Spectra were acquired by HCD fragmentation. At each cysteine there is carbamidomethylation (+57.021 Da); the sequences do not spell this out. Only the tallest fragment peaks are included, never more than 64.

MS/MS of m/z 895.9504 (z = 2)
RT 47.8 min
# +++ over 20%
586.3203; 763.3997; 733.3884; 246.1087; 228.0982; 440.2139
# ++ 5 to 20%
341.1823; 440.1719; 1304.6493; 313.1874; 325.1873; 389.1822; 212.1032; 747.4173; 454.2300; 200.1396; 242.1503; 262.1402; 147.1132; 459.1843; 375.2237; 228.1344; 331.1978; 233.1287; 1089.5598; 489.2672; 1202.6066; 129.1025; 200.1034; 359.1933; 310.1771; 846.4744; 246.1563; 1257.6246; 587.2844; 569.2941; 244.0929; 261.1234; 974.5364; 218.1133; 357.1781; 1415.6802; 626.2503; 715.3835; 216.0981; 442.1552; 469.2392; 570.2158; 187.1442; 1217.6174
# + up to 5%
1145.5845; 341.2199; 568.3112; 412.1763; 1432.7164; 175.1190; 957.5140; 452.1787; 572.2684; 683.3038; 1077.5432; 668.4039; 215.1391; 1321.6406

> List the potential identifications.
SGTIQSQDQIFPNLDK - almost certain

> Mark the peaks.
y1 +K: 147.1132
y2 +D: 262.1402
y3 +L: 375.2237
y4 +N: 489.2672
y5 +P: 586.3203
y6 +F: 733.3884
y7 +I: 846.4744
y8 +Q: 974.5364
y9 +D: 1089.5598
y10 +Q: 1217.6174
y11 +S: 1304.6493
y12 +Q: 1432.7164
b3 +SGT: 246.1087
b4 +I: 359.1933
y1-H2O: 129.1025
y5-H2O: 568.3112
y5-NH3: 569.2941
y6-H2O: 715.3835
y8-NH3: 957.5140
y12-NH3: 1415.6802
b3-H2O: 228.0982
b4-H2O: 341.1823
b5-H2O: 469.2392
a3: 218.1133
a4: 331.1978
int(TI-CO): 187.1442
int(NL-CO): 200.1396
int(PN): 212.1032
int(TI): 215.1391
int(QS): 216.0981
int(NL): 228.1344
int(IQ): 242.1503
int(QD): 244.0929
int(PNL): 325.1873
int(DQI): 357.1781
int(PNLD): 440.2139
int(QSQD): 459.1843

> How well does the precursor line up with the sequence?
Theory gives m/z 895.9496; the error is then +0.9 ppm.

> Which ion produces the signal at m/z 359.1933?
Peak m/z 359.1933 -> b4: the first 4 residues (SGTI), charge 1+.

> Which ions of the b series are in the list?
b3 and b4.